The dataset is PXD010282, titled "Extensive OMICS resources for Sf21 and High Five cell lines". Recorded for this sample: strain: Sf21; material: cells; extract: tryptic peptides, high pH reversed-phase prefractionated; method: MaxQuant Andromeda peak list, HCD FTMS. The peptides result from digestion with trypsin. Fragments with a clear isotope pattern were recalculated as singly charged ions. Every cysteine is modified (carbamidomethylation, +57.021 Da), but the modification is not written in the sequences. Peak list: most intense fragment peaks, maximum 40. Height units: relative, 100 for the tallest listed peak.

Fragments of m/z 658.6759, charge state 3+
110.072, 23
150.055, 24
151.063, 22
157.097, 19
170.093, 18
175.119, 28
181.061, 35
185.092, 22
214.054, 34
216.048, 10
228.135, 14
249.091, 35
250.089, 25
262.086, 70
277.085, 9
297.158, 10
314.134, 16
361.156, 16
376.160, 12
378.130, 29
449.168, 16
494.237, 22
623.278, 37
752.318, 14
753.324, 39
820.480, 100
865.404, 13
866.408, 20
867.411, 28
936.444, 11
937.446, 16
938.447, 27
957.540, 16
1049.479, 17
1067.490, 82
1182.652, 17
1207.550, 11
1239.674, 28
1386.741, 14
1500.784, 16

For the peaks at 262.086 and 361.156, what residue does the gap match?
With a residue mass of 99.068, valine (V) matches the gap of 99.070.

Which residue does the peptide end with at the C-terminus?
Arginine, R.

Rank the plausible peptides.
{"NM[Oxidation]VLNFGPQHPAAHGVLR": "probable, 85%", "NM[Oxidation]VINFGPQHPAAHGVLR": "outside chance, 15%"}

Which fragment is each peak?
175.119 → y1
820.480 → y8
957.540 → y9
1182.652 → y11
1239.674 → y12
1386.741 → y13
1500.784 → y14
262.086 → b2
361.156 → b3
297.158 → b3-CH4SO
110.072 → immonium H

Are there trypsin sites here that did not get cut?
No site was missed.